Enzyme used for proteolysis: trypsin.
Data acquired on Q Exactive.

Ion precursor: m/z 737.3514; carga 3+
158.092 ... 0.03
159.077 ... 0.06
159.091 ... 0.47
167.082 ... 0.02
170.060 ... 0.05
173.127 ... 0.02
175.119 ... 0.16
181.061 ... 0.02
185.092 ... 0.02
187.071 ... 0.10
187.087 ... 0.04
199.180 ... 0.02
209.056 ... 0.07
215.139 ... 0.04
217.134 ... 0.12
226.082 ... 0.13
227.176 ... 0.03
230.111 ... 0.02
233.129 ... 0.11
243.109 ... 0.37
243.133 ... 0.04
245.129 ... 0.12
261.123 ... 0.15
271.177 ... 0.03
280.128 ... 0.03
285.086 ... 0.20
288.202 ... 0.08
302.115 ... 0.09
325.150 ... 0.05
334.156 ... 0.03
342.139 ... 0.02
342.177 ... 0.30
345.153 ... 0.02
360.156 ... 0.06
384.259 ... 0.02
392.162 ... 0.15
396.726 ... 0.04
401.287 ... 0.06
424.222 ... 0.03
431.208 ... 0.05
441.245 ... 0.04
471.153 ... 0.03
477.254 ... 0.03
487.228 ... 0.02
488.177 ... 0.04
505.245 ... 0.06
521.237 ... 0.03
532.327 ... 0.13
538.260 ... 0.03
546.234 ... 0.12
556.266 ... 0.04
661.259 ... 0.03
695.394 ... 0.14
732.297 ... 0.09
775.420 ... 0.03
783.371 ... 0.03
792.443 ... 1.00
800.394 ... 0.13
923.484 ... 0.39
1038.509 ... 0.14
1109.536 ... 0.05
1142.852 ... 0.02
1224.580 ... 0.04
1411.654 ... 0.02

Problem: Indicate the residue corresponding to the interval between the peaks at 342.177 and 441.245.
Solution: Gap 99.068: valine (V), residue mass 99.068.

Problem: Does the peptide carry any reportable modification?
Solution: The answer is no.

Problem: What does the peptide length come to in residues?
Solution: Peptide length = 18 residues.

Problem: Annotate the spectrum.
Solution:
175.119: y1 +R
288.202: y2 +L
401.287: y3 +L
532.327: y4 +M
695.394: y5 +Y
792.443: y6 +P
396.726: y6++
923.484: y7 +M
1038.509: y8 +D
1224.580: y10 +DA
243.109: b2 +NQ
342.177: b3 +V
441.245: b4 +V
800.394: b7 +DPF
158.092: y1-NH3
271.177: y2-NH3
384.259: y3-NH3
775.420: y6-NH3
226.082: b2-NH3
325.150: b3-NH3
424.222: b4-NH3
538.260: b5-H2O
783.371: b7-NH3
159.077: internal DA-CO
187.071: internal DA
199.180: internal LL-CO
217.134: internal PF-CO
227.176: internal LL
233.129: internal PY-CO
245.129: internal PF
261.123: internal PY
302.115: internal WD
334.156: internal FW
360.156: internal DPF
392.162: internal MPY
431.208: internal PFW
488.177: internal WDAD
505.245: internal PYML
546.234: internal DPFW
732.297: internal PFWDAD
159.091: imm. W

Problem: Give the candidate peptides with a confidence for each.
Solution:
#1 NQVVDPFWDADMPYMLLR (high)

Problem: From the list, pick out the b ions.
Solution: b2, b3, b4 and b7.

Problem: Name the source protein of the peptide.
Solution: DEAD/DEAH box helicase family protein (BG04_3740, A0A0B6AI68), residues 583 to 600.

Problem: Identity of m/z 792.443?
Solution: m/z 792.443, ion y6, the last 6 residues (PYMLLR), charge 1+.

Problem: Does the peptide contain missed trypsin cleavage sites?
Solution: Missed sites: 0.